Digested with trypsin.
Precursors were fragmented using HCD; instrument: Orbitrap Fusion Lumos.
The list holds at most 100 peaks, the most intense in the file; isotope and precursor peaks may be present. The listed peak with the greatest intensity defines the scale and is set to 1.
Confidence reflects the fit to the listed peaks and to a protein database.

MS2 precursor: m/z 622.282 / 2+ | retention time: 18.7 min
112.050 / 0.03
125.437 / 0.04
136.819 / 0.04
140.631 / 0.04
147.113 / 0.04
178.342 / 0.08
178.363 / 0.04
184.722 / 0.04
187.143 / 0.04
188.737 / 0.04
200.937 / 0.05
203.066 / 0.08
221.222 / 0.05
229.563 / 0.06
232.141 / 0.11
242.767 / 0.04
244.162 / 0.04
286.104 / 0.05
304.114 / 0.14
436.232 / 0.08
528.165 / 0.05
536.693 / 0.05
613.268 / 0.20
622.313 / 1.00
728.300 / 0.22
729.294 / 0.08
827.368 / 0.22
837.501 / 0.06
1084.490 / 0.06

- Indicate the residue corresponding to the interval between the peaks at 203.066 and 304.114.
  Subtraction gives 101.048, which matches the residue mass of threonine (T) (101.048).

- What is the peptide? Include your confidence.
  SDTLVDHEDGR
Estimated confidence: confident, 99%

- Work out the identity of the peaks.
  203.066 b2, 232.141 y2, 286.104 b3-H2O, 304.114 b3, 613.268 y5, 728.300 y6, 827.368 y7

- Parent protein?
  Uncharacterized protein T18B22.90 (T18B22.90, Q9M1N5), residues 648 to 658 (shared; other genes: 3).

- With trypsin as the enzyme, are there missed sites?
  Missed sites: 0.